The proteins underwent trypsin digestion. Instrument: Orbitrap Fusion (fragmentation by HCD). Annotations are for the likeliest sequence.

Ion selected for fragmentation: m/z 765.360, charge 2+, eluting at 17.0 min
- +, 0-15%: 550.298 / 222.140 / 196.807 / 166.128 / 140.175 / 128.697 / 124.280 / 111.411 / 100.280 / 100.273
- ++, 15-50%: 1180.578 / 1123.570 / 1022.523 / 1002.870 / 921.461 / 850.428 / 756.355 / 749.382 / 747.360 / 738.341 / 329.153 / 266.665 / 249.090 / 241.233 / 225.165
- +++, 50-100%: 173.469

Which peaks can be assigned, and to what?
249.090 b(2); 749.382 y(7); 756.355 prec-H2O++; 850.428 y(8); 921.461 y(9); 1022.523 y(10); 1123.570 y(11); 1180.578 y(12)

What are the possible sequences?
M[+15.9949]TTGTTATEASVTSR [99%]

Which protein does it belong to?
RNA polymerase II degradation factor 1 (def1, B6K1K5), residues 205 to 219.

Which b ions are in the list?
b2.